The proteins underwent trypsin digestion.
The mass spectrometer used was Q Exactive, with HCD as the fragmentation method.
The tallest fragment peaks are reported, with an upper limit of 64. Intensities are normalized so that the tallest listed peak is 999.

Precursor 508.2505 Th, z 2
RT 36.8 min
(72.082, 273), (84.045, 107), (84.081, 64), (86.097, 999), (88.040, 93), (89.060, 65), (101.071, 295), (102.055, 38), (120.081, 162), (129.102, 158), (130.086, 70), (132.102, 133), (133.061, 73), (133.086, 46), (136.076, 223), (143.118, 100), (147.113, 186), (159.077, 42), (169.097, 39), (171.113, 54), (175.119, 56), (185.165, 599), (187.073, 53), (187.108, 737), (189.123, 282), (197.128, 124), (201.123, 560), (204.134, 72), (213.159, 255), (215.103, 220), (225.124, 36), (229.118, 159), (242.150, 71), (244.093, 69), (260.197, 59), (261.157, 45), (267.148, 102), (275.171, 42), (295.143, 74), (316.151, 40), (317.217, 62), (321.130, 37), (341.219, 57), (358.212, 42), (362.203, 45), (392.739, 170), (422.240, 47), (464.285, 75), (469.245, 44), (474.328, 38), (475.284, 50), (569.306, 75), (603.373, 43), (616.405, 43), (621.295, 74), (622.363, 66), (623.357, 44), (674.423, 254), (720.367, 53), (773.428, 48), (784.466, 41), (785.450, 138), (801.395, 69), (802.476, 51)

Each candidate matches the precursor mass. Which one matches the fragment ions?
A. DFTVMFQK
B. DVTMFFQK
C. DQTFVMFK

Best fit: B
Matches among the b and y ions: 3 for A, 7 for B and 2 for C.

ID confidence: 99%
Fragment ions: imm(V) = 72.082; imm(Q-NH3) = 84.045; imm(K-NH3) = 84.081; a1 = 88.040; imm(Q) = 101.071; imm(F) = 120.081; y1-H2O = 129.102; y1-NH3 = 130.086; y1 = 147.113; a2 = 187.108; b2 = 215.103; y2 = 275.171; b3 = 316.151; y3 = 422.240; y4 = 569.306; y6 = 801.395
Probable second peptide in the scan: VIQPIFLGK/2 at m/z 507.82, with y2 = 204.134; b2 = 213.159; y3 = 317.217; b3 = 341.219; y4 = 464.285; y6 = 674.423